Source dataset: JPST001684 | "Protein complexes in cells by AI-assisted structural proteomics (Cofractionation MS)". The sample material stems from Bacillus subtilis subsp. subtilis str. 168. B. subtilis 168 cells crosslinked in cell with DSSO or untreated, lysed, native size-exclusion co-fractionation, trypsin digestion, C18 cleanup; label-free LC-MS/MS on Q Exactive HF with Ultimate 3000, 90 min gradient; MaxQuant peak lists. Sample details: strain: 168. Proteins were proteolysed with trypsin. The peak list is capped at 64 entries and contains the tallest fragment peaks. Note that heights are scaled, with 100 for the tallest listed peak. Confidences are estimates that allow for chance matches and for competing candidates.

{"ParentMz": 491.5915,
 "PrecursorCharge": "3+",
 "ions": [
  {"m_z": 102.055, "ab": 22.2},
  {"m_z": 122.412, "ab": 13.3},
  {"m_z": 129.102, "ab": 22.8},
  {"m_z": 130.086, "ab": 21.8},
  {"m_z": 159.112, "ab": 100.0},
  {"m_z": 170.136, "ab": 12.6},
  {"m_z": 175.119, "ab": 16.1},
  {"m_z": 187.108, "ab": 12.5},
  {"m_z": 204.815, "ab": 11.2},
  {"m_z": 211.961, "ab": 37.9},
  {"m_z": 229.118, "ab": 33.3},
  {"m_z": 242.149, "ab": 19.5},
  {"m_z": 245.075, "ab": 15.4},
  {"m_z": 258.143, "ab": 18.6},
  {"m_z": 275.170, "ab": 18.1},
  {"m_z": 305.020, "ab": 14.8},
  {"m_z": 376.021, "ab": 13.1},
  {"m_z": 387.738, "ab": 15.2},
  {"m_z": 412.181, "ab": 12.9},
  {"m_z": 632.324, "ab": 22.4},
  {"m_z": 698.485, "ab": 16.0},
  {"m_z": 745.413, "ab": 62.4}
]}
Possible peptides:
#1 SVDGANAILDELQK | 0.90
Mods: none
Precursor mass error: +0.6 ppm
Intensity explained: 72%
Cleavages seen: 4 of 13
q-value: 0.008
From protein: Putative ABC transporter substrate-binding lipoprotein YhfQ (yhfQ, C0SP94)
Position in protein: 303-316
Species: Bacillus subtilis
Residues the ladder does not order: S1-V2, D3-I8, D10-L12, Q13-K14
Assigned peaks: 275.170 is y2; 632.324 is y5; 745.413 is y6; 187.108 is b2; 129.102 is y1-18; 130.086 is y1-17; 258.143 is y2-17; 412.181 is b5-18; 159.112 is a2; 229.118 is int(LD); 242.149 is int(LQ); 245.075 is int(DE); 102.055 is Imm-E